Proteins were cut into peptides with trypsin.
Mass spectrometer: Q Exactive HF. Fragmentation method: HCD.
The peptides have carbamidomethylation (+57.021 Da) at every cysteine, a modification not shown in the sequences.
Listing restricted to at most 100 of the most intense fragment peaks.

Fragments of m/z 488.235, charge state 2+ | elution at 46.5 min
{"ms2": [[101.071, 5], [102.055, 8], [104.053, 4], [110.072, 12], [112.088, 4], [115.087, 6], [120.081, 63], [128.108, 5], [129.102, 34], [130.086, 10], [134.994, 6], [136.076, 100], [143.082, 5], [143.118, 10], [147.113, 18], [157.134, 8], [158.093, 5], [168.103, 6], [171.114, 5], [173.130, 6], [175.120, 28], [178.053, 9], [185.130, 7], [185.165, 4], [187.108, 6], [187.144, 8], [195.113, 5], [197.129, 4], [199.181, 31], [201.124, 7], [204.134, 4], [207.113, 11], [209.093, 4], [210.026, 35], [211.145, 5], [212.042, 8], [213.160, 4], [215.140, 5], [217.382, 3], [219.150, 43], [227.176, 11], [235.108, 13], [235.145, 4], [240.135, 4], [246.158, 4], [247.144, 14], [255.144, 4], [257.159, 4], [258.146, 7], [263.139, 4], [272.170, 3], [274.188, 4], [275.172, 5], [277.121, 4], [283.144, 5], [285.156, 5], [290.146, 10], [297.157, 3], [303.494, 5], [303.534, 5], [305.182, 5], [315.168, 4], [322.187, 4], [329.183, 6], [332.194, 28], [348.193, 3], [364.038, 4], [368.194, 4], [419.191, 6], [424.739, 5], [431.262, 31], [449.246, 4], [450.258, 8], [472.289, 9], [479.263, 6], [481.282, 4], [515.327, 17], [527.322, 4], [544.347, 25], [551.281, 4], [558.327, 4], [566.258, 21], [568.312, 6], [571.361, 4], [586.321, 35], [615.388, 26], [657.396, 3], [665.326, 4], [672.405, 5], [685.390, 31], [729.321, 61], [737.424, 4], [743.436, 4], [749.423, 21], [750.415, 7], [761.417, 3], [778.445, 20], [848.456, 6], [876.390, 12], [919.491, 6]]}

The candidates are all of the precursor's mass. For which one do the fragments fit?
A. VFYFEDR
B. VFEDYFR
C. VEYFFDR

The answer is VFYFEDR, option A. Count the b and y ions that match: 7 for A, 5 for B and 3 for C.

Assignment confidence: 99%
What each peak is: {"imm. E": 102.055, "imm. R-NH3": 112.088, "imm. F": 120.081, "imm. Y": 136.076, "y1-NH3": 158.093, "y1": 175.120, "a2": 219.150, "b2": 247.144, "y2": 290.146, "y3": 419.191, "y4": 566.258, "y5": 729.321, "y6": 876.390}
Probably mixed in: KEGSLAVYAIVGQK [z=3] - y1 147.113, b2 258.146, y2 275.172, b3 315.168, y3 332.194, y4 431.262, y5 544.347, b6 586.321, b7 685.390, y7 778.445, b8 848.456, b9 919.491